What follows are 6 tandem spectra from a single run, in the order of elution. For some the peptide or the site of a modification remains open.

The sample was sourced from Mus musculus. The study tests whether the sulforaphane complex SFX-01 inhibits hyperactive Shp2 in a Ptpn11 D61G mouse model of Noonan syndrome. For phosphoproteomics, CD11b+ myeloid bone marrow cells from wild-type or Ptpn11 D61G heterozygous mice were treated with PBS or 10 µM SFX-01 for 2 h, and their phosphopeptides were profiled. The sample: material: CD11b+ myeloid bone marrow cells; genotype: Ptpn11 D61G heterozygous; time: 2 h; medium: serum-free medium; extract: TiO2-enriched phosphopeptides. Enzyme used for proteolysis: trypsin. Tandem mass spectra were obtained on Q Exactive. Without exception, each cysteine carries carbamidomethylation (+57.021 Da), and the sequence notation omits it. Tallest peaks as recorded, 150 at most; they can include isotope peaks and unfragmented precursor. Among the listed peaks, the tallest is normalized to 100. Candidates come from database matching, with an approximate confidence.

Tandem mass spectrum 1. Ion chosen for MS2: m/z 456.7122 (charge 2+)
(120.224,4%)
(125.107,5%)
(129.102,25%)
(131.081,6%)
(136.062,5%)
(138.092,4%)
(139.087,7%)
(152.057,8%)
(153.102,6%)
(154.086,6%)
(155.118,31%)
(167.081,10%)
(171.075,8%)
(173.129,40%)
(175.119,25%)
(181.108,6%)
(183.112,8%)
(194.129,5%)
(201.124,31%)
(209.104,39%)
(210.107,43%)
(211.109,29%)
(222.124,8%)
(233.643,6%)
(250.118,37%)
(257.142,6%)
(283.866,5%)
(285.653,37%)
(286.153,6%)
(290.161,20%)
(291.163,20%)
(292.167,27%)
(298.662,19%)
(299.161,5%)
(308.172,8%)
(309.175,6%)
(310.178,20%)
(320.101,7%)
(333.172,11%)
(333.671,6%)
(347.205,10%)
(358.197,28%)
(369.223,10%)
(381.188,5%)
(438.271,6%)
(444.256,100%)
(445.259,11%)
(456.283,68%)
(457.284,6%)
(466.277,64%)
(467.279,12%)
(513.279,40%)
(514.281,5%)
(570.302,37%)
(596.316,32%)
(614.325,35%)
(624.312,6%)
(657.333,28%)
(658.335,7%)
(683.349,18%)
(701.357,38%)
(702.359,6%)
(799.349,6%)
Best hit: LSTS(ph)PATR (99%)
PTMs: phosphorylation on S4
Formula: C34H62N11O16P
Protein's organism: Mus musculus
Observed mass: 911.410 Da
Peak labels: {"175.119": "y1", "347.205": "y3", "444.256": "y4", "201.124": "b2", "513.279": "y5-H3PO4", "257.142": "y5-H3PO4²⁺", "614.325": "y6-H3PO4", "701.357": "y7-H3PO4", "183.112": "b2-H2O", "173.129": "a2", "445.259": "y4 isotope", "514.281": "y5-H3PO4 isotope", "702.359": "y7-H3PO4 isotope"}

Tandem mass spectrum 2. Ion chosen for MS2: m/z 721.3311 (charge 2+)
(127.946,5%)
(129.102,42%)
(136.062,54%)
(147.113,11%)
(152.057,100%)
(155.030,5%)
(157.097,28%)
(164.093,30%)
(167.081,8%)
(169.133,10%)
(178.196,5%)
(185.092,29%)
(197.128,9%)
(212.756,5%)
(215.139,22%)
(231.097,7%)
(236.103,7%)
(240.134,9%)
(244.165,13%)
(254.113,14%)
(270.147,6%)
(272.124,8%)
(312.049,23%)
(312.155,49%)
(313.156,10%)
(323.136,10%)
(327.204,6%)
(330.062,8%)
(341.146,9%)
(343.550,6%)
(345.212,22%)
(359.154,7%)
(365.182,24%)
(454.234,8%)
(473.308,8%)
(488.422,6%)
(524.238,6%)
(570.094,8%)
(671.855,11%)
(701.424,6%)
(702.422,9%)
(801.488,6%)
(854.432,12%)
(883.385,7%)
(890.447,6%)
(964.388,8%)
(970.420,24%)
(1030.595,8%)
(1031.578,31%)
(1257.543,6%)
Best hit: SPSSLSANVTSS(ph)PK (70%) / SPSSLSANVTS(ph)SPK (20%) / SPSSLSANVT(ph)SSPK (10%)
The fragments leave the site open.
Protein's organism: Mus musculus
Observed mass: 1440.648 Da
Peak labels (best match): {"147.113": "y1", "244.165": "y2", "883.385": "y8", "970.420": "y9", "185.092": "b2", "272.124": "b3", "359.154": "b4", "129.102": "y1-H2O", "167.081": "b2-H2O", "254.113": "b3-H2O", "341.146": "b4-H2O", "454.234": "b5-H2O", "157.097": "a2"}

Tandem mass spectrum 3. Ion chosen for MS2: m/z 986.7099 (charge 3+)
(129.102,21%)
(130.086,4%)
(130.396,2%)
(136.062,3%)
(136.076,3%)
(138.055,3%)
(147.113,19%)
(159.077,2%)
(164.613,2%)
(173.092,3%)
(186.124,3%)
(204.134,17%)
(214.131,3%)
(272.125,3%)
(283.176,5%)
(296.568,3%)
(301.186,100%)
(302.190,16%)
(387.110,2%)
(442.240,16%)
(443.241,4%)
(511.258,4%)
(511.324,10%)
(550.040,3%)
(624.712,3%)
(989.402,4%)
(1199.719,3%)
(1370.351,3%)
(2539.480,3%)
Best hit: GRLDS(ph)SEM(ox)DHSENEDYTMSS(ph)PLPGK (35%) / GRLDSS(ph)EM(ox)DHSENEDYTMSS(ph)PLPGK (15%) / GRLDS(ph)SEM(ox)DHSENEDYTMS(ph)SPLPGK (10%) / GRLDS(ph)SEM(ox)DHS(ph)ENEDYTMSSPLPGK (5%)
The fragments leave the site open.
Observed mass: 2957.108 Da
Peak labels (best match): {"147.113": "y1", "204.134": "y2", "301.186": "y3", "511.324": "y5", "214.131": "b2", "442.240": "b4", "129.102": "y1-H2O", "130.086": "y1-NH3", "186.124": "y2-H2O", "283.176": "y3-H2O", "511.258": "b5-H3PO4", "989.402": "b9-H3PO4", "136.076": "imm(Y)", "302.190": "y3 isotope", "443.241": "b4 isotope"}

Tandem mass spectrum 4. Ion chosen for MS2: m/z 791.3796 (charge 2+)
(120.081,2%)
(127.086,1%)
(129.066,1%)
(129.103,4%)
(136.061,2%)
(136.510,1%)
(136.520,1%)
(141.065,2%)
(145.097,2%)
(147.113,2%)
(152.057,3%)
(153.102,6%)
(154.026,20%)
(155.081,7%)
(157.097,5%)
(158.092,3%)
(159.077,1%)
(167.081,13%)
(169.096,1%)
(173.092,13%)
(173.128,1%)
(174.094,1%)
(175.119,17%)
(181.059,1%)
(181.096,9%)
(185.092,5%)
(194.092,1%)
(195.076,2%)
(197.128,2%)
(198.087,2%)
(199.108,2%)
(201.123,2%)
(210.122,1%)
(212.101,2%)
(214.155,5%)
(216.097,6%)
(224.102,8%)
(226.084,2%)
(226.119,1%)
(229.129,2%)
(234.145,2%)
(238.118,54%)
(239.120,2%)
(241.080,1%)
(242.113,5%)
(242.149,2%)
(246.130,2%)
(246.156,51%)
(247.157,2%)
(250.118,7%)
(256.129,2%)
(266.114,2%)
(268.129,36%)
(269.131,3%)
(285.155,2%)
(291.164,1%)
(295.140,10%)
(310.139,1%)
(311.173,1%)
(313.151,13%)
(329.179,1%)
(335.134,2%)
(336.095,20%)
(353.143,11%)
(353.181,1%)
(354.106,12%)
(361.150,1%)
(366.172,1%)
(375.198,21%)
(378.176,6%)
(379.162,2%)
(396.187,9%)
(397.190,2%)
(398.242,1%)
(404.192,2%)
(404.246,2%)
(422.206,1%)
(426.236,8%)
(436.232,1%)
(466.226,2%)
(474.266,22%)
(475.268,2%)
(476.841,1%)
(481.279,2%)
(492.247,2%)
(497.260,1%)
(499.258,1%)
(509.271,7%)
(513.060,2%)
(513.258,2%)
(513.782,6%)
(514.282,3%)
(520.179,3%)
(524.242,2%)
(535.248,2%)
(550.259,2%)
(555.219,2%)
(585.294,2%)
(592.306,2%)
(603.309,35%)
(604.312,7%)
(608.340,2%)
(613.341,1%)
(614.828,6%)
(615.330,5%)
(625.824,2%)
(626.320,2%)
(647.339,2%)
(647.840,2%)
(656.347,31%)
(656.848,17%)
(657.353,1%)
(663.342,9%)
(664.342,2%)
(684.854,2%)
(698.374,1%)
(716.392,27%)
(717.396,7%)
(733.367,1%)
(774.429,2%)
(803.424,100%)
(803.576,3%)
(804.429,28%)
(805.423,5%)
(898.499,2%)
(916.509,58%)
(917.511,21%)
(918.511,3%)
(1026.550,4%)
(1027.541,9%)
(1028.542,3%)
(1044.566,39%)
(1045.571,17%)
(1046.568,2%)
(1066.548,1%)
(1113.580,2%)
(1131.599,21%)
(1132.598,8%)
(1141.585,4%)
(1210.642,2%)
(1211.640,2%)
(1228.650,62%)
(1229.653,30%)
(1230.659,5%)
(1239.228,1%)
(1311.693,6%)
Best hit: ATT(ph)PSQLSIEVEAR (99%)
PTMs: phosphorylation on T3
Formula: C63H109N18O27P
Protein's organism: Mus musculus
Observed mass: 1580.745 Da
Peak labels: {"175.119": "y1", "246.156": "y2", "375.198": "y3", "474.266": "y4", "603.309": "y5", "716.392": "y6", "803.424": "y7", "916.509": "y8", "1044.566": "y9", "1131.599": "y10", "1228.650": "y11", "614.828": "y11²⁺", "173.092": "b2", "354.106": "b3", "158.092": "y1-NH3", "229.129": "y2-NH3", "585.294": "y5-H2O", "898.499": "y8-H2O", "1026.550": "y9-H2O", "1027.541": "y9-NH3", "513.782": "y9-H2O²⁺", "1113.580": "y10-H2O", "1210.642": "y11-H2O", "1311.693": "y12-H3PO4", "656.347": "y12-H3PO4²⁺", "155.081": "b2-H2O", "256.129": "b3-H3PO4", "336.095": "b3-H2O", "353.181": "b4-H3PO4", "520.179": "b5-H2O", "145.097": "a2", "157.097": "int(PS-CO)", "167.081": "int(PS-H2O)", "173.128": "int(LS-CO)", "185.092": "int(PS)", "198.087": "int(SQ-H2O)", "201.123": "int(LS)", "214.155": "int(QL-CO)", "216.097": "int(SQ)", "242.149": "int(QL)", "295.140": "int(PSQ-H2O)", "311.173": "int(SQL-H2O)", "313.151": "int(PSQ)", "329.179": "int(SQL)", "426.236": "int(PSQL)", "174.094": "b2 isotope", "247.157": "y2 isotope", "475.268": "y4 isotope", "514.282": "y9-H2O²⁺ isotope", "604.312": "y5 isotope", "615.330": "y11²⁺ isotope", "656.848": "y12-H3PO4²⁺ isotope", "657.353": "y12-H3PO4²⁺ 2nd isotope", "717.396": "y6 isotope", "804.429": "y7 isotope", "917.511": "y8 isotope", "918.511": "y8 2nd isotope", "1028.542": "y9-NH3 isotope", "1045.571": "y9 isotope", "1046.568": "y9 2nd isotope", "1132.598": "y10 isotope", "1211.640": "y11-H2O isotope", "1229.653": "y11 isotope", "1230.659": "y11 2nd isotope"}

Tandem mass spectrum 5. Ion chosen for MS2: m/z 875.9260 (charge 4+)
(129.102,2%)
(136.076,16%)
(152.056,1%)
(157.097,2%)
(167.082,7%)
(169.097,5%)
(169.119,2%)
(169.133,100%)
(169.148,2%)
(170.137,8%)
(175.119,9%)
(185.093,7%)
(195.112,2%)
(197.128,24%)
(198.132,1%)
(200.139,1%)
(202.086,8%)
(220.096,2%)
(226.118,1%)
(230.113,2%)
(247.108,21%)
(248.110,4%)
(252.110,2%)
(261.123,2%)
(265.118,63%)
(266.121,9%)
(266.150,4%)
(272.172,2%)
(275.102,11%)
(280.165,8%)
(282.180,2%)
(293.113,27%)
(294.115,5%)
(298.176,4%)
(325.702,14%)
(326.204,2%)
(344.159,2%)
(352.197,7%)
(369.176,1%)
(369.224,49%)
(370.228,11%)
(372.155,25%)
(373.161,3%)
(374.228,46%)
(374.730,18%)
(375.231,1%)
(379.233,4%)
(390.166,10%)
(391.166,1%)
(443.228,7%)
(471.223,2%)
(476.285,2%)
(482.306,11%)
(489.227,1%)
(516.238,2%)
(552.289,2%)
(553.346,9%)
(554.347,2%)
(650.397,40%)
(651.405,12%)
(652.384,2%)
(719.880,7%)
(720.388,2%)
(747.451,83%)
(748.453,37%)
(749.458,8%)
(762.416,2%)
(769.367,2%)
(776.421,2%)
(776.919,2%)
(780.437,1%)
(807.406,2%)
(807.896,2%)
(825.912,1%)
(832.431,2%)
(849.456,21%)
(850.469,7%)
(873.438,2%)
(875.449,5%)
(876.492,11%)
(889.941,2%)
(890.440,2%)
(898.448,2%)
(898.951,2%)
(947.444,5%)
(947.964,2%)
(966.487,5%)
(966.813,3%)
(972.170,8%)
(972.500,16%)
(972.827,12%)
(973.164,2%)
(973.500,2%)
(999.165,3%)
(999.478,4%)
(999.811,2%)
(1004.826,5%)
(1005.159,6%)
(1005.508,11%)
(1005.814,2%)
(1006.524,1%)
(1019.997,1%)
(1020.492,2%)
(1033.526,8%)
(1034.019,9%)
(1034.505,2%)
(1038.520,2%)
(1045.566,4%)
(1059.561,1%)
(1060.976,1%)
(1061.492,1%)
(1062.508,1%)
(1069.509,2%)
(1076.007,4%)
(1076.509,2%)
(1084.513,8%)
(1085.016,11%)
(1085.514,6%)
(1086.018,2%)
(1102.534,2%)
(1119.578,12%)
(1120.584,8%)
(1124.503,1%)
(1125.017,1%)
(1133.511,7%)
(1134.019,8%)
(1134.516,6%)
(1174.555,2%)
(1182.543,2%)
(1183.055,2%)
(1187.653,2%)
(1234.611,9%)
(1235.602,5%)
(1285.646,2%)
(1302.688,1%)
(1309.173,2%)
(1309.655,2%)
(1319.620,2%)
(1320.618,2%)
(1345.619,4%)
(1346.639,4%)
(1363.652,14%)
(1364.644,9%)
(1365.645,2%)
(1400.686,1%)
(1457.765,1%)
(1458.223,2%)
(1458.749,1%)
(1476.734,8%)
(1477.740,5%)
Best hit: EYPVPSLPTRQS(ph)PLQNHLEDNEEPPALPPR (65%) / EYPVPS(ph)LPTRQSPLQNHLEDNEEPPALPPR (25%) / EYPVPSLPT(ph)RQSPLQNHLEDNEEPPALPPR (5%)
The fragments leave the site open.
Protein's organism: Mus musculus
Observed mass: 3499.675 Da
Peak labels (best match): {"175.119": "y1", "272.172": "y2", "369.224": "y3", "482.306": "y4", "553.346": "y5", "650.397": "y6", "325.702": "y6²⁺", "747.451": "y7", "374.228": "y7²⁺", "1119.578": "y10", "1234.611": "y11", "1363.652": "y12", "1476.734": "y13", "807.406": "y14²⁺", "1033.526": "y18²⁺", "1458.223": "y25²⁺", "1004.826": "y26³⁺", "293.113": "b2", "390.166": "b3", "352.197": "y3-NH3", "1346.639": "y12-NH3", "1309.173": "y23-H3PO4²⁺", "275.102": "b2-H2O", "372.155": "b3-H2O", "471.223": "b4-H2O", "966.487": "b9-H2O", "1182.543": "b20-H2O²⁺", "265.118": "a2", "157.097": "int(PS-CO)", "167.082": "int(PS-H2O)", "169.097": "int(PA)", "169.133": "int(PV-CO)", "185.093": "int(PS)", "195.112": "int(PP)", "197.128": "int(PV)", "252.110": "int(NH)", "261.123": "int(YP)", "266.150": "int(PPA)", "280.165": "int(PSL-H2O)", "282.180": "int(PAL)", "298.176": "int(PSL)", "379.233": "int(PPAL)", "476.285": "int(PPALP)", "136.076": "imm(Y)", "170.137": "int(PV-CO) isotope", "198.132": "int(PV) isotope", "266.121": "a2 isotope", "294.115": "b2 isotope", "326.204": "y6²⁺ isotope", "370.228": "y3 isotope", "373.161": "b3-H2O isotope", "374.730": "y7²⁺ isotope", "375.231": "y7²⁺ 2nd isotope", "391.166": "b3 isotope", "554.347": "y5 isotope", "651.405": "y6 isotope", "748.453": "y7 isotope", "749.458": "y7 2nd isotope", "1005.159": "y26³⁺ isotope", "1034.019": "y18²⁺ isotope", "1120.584": "y10 isotope", "1183.055": "b20-H2O²⁺ isotope", "1364.644": "y12 isotope", "1365.645": "y12 2nd isotope", "1477.740": "y13 isotope"}

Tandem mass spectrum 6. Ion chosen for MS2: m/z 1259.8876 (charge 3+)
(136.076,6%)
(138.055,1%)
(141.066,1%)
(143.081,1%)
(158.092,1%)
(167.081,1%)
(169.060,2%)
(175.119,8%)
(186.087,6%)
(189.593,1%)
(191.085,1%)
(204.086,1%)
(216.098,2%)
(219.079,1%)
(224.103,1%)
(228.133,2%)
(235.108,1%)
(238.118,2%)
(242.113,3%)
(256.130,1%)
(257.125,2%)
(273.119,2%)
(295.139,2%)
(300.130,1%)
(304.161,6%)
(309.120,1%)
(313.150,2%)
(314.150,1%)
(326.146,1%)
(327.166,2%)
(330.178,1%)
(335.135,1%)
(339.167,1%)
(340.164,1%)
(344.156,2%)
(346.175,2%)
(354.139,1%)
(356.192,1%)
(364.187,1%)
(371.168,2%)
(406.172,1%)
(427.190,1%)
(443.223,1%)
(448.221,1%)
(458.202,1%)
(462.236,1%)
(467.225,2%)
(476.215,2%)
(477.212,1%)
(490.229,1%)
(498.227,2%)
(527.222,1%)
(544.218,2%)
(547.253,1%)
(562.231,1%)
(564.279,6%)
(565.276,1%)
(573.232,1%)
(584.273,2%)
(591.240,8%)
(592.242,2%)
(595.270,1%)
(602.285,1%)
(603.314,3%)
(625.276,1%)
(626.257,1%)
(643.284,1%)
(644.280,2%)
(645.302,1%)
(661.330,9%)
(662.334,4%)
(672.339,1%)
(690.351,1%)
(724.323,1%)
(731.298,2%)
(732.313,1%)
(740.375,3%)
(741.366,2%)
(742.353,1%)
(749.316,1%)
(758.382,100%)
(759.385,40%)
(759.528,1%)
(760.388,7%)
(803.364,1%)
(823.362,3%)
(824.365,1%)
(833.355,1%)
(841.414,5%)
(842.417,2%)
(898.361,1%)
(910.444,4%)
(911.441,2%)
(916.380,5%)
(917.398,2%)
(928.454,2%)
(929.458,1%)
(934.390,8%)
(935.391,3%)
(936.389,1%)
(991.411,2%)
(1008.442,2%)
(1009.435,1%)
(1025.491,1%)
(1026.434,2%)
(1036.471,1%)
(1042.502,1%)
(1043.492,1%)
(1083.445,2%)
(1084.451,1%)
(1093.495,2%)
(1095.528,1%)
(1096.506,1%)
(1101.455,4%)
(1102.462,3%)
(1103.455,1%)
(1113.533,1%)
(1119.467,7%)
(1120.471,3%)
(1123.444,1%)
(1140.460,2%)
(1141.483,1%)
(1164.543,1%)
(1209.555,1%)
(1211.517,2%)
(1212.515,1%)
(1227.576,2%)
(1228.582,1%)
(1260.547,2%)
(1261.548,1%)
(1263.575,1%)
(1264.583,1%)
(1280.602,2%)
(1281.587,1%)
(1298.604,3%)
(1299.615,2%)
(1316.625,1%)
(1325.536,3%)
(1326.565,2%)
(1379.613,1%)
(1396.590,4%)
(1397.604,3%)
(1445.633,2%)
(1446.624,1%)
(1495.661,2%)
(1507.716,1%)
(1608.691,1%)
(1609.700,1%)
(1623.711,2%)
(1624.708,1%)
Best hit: GQPGSAYDGTGQPSAAYLSMSQGAVANANST(ph)PPPYER (85%) / GQPGSAYDGTGQPSAAYLSMSQGAVANANS(ph)TPPPYER (10%)
The fragments leave the site open.
PTMs: phosphorylation on T31
Formula: C157H238N45O60PS
Protein's organism: Mus musculus
Observed mass: 3776.641 Da
Peak labels (best match): {"175.119": "y1", "304.161": "y2", "467.225": "y3", "564.279": "y4", "661.330": "y5", "758.382": "y6", "1026.434": "y8", "1140.460": "y9", "1211.517": "y10", "1325.536": "y11", "1396.590": "y12", "1495.661": "y13", "1623.711": "y15", "1281.587": "y24²⁺", "186.087": "b2", "340.164": "b4", "427.190": "b5", "498.227": "b6", "833.355": "b9", "934.390": "b10", "991.411": "b11", "1119.467": "b12", "1445.633": "b16", "1608.691": "b17", "547.253": "y4-NH3", "740.375": "y6-H2O", "741.366": "y6-NH3", "841.414": "y7-H3PO4", "928.454": "y8-H3PO4", "1042.502": "y9-H3PO4", "1123.444": "y9-NH3", "562.231": "y9-NH3²⁺", "1113.533": "y10-H3PO4", "1227.576": "y11-H3PO4", "1298.604": "y12-H3PO4", "803.364": "y15-H2O²⁺", "169.060": "b2-NH3", "643.284": "b7-H2O", "916.380": "b10-H2O", "1101.455": "b12-H2O", "158.092": "a2", "143.081": "int(AA)", "191.085": "int(SM-CO)", "216.098": "int(SQ)", "219.079": "int(SM)", "224.103": "int(PGS-H2O)", "228.133": "int(GAV)", "235.108": "int(AY)", "238.118": "int(PSA-H2O)", "242.113": "int(PGS)", "256.130": "int(PSA)", "257.125": "int(QGA)", "273.119": "int(SQG)", "295.139": "int(QPS-H2O)", "300.130": "int(NAN)", "313.150": "int(QPS)", "327.166": "int(PSAA)", "344.156": "int(GTGQ)", "346.175": "int(YLS-H2O)", "356.192": "int(QGAV)", "364.187": "int(YLS)", "371.168": "int(ANAN)", "476.215": "int(PGSAY)", "490.229": "int(PSAAY)", "584.273": "int(PPPYE)", "591.240": "int(PGSAYD)", "603.314": "int(PSAAYL)", "136.076": "imm(Y)", "592.242": "int(PGSAYD) isotope", "662.334": "y5 isotope", "759.385": "y6 isotope", "760.388": "y6 2nd isotope", "842.417": "y7-H3PO4 isotope", "929.458": "y8-H3PO4 isotope", "935.391": "b10 isotope", "936.389": "b10 2nd isotope", "1102.462": "b12-H2O isotope", "1120.471": "b12 isotope", "1212.515": "y10 isotope", "1228.582": "y11-H3PO4 isotope", "1299.615": "y12-H3PO4 isotope", "1397.604": "y12 isotope", "1446.624": "b16 isotope", "1609.700": "b17 isotope", "1624.708": "y15 isotope"}